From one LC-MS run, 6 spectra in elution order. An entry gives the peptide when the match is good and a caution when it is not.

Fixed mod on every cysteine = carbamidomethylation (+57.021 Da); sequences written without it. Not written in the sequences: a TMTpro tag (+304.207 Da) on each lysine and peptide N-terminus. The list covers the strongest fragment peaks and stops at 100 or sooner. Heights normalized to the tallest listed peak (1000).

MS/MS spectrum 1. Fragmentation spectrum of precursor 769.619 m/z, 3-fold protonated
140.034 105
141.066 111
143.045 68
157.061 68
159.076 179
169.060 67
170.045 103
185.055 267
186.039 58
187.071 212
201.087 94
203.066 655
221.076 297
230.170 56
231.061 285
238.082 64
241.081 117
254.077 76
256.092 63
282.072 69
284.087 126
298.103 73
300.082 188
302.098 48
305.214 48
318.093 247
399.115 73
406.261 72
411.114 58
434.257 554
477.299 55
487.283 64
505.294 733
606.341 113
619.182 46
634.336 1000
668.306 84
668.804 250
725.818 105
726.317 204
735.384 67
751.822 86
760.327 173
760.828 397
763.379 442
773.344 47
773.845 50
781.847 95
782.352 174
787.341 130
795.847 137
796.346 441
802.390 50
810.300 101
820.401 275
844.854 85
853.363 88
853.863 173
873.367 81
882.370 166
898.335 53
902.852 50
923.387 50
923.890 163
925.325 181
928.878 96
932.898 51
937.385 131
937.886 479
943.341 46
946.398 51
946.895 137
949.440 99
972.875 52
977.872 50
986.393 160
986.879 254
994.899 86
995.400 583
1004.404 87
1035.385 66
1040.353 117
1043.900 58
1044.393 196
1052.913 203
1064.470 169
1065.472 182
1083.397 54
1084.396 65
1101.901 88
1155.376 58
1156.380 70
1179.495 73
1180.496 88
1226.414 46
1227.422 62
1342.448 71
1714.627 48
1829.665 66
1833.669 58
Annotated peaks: no assignments
Candidate: none found

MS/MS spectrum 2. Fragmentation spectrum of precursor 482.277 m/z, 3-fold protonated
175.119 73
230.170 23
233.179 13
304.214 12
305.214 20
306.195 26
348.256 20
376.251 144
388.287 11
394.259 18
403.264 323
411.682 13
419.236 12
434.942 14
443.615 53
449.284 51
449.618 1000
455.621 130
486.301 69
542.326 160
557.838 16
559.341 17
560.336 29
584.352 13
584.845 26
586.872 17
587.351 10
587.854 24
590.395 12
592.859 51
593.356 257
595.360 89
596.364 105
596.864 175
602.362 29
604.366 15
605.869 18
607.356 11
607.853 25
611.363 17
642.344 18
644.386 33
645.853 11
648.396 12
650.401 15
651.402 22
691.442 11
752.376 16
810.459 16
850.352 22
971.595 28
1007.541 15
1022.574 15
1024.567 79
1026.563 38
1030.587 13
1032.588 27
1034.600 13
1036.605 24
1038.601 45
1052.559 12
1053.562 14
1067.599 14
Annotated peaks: y1 (175.119); y2^2 (304.214); cleaved tag (305.214); a1 (348.256); b1 (376.251); y4-H2O^2 (394.259); y4^2 (403.264); precursor-H3PO4^3 (449.618); y6-H3PO4^2 (486.301); b3-H3PO4 (542.326); b6-H3PO4^2 (586.872); y2-NH3 (590.395); y3-NH3 (691.442); y6-H3PO4 (971.595); y6-NH3 (1052.559); y6-NH3 isotope (1053.562)
Candidate: APS(ph)PTKR [60%]

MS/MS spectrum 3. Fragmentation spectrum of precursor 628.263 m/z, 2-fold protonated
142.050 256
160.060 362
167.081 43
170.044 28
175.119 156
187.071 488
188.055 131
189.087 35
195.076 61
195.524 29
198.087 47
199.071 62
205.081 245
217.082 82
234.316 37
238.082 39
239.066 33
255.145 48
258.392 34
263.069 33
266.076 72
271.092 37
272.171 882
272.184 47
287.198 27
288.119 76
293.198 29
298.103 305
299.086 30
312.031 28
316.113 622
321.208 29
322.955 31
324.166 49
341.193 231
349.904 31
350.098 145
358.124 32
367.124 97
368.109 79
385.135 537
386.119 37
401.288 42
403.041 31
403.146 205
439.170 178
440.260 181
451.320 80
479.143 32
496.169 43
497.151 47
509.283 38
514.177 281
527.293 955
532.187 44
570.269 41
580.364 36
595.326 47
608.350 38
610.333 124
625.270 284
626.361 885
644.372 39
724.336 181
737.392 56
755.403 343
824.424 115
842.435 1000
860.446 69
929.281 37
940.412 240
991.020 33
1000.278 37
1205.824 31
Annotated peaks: no assignments
Candidate: no reliable match

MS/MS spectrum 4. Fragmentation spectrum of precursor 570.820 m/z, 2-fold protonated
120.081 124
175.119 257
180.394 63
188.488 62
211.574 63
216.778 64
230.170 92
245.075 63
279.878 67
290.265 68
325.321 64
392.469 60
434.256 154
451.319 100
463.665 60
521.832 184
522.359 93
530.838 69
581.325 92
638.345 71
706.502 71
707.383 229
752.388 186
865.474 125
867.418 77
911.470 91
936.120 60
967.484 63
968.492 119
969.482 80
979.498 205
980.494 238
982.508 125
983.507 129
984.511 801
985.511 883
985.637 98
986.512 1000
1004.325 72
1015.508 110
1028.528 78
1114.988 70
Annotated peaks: F immonium (120.081); y1 (175.119); b1 (434.256); b2 (581.325); b3 (638.345); y6 (707.383); b4 (752.388); b5 (865.474)
Candidate: EFGNLTR [80%]

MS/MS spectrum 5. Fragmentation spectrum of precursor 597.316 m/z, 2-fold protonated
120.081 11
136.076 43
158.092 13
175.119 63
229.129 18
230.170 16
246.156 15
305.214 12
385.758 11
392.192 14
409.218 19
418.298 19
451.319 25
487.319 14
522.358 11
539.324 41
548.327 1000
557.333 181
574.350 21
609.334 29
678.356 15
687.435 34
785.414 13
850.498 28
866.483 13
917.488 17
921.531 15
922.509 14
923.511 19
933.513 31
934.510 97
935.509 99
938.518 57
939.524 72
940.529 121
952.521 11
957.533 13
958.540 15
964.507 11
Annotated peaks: Y immonium (136.076); y1-NH3 (158.092); y1 (175.119); y2-NH3 (229.129); y2 (246.156); cleaved tag (305.214); y3-NH3 (392.192); y3 (409.218); b1 (418.298); b2-H3PO4 (487.319); precursor-H3PO4^2 (548.327); b3-H3PO4 (574.350); y5 (609.334); y6-H3PO4 (678.356); b4-H3PO4 (687.435); b4 (785.414); b5-H3PO4 (850.498); b6-H3PO4 (921.531)
Candidate: IS(ph)SIYAR [95%]

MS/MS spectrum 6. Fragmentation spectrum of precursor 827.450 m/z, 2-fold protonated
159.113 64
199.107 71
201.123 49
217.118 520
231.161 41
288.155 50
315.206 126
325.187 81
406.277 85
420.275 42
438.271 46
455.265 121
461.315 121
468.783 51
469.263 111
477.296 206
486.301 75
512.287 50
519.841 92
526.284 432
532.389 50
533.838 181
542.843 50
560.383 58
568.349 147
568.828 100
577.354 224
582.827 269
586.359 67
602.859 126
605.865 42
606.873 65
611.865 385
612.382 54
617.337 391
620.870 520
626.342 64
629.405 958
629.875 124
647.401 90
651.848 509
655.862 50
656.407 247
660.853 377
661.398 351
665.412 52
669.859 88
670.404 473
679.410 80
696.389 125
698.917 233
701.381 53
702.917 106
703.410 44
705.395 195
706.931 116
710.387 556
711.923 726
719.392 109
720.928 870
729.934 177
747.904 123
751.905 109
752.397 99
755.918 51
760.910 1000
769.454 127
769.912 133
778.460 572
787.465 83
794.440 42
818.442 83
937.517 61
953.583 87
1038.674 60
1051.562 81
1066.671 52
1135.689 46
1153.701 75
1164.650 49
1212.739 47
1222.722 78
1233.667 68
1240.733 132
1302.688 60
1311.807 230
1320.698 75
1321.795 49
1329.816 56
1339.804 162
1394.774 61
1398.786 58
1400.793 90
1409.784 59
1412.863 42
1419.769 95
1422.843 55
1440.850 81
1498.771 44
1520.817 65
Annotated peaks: y2-H2O (199.107); internal-LS (201.123); y2 (217.118); internal-LSS (288.155); internal-PLN (325.187); internal-PLNL (438.271); b1 (461.315); b6-H3PO4^2 (477.296); b6^2 (526.284); a2 (532.389); b7-H3PO4^2 (533.838); b2 (560.383); b8-H3PO4^2 (577.354); b7^2 (582.827); b8-H2O^2 (617.337); b9-H3PO4^2 (620.870); b8^2 (626.342); b3-H3PO4 (629.405); b9-H2O^2 (660.853); b9^2 (669.859); b10-H3PO4^2 (670.404); b10-H2O^2 (710.387); b10^2 (719.392); b11-H3PO4^2 (720.928); b11-H2O^2 (760.910); b11^2 (769.912); precursor-H3PO4^2 (778.460); precursor-H2O^2 (818.442); b5 (937.517); b6-H3PO4 (953.583); b6 (1051.562); b7-H3PO4 (1066.671); b8-H3PO4 (1153.701); b7 (1164.650); b8-H2O (1233.667); b9-H3PO4 (1240.733); b9-H2O (1320.698); b10-H3PO4 (1339.804); b10-H2O (1419.769); b11-H3PO4 (1440.850); b11-H2O (1520.817)
Candidate: RVS(ph)PLNLSSVTP [98%]

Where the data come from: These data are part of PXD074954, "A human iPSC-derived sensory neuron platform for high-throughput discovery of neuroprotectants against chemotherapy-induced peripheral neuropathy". In terms of species, the sample is from Homo sapiens. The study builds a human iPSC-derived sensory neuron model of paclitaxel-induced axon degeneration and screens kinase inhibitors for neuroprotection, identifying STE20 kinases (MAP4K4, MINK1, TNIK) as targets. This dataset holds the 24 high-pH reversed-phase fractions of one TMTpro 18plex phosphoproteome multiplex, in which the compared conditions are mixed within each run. Experimental condition: run type: fraction series; extract: Fe-NTA phosphopeptide enrichment; fraction: 13. Protease: trypsin. Instrument: Orbitrap Ascend (fragmentation by HCD).